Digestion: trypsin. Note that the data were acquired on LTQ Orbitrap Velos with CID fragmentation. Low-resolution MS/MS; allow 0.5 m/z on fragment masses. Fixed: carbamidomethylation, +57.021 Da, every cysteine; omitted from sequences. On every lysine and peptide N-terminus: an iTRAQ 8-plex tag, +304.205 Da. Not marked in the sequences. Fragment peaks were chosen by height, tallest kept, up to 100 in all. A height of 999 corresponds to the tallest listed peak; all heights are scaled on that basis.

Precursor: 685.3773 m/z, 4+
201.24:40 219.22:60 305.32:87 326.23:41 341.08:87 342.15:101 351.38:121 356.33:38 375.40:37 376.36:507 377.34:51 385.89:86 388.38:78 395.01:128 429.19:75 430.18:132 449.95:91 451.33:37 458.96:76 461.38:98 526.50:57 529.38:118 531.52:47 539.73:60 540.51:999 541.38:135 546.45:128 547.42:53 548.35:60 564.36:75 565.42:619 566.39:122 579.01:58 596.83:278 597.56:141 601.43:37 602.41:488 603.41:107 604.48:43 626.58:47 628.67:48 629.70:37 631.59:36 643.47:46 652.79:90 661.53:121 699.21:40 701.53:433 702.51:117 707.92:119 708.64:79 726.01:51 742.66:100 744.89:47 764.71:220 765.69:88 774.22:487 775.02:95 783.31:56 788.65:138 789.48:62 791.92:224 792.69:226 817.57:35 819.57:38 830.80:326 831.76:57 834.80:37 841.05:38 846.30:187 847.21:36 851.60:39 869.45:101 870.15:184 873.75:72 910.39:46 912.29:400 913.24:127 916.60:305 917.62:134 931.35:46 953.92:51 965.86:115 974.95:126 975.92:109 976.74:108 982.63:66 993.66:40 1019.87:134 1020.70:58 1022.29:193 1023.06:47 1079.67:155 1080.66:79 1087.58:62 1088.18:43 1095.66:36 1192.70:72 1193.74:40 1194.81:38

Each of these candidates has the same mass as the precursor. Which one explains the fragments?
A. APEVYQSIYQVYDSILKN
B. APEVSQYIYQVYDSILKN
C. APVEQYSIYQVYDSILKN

(B)

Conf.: 0.99
Labelled peaks:
- b1, 376.36
- b1 iso1, 377.34
- b5²⁺, 395.01
- b7²⁺, 540.51
- y2, 565.42
- y2 iso1, 566.39
- b3, 602.41
- b3 iso1, 603.41
- y3-NH3, 661.53
- b4, 701.53
- b4 iso1, 702.51
- b10²⁺, 742.66
- y10²⁺, 774.22
- b5, 788.65
- b5 iso1, 789.48
- b11²⁺, 791.92
- y11²⁺, 830.80
- y12²⁺, 912.29
- b6, 916.60
- b6 iso1, 917.62
- y6, 993.66
- y14²⁺, 1019.87
- b15-H2O²⁺, 1022.29
- b7, 1079.67
- b7 iso1, 1080.66
- b8, 1192.70
- b8 iso1, 1193.74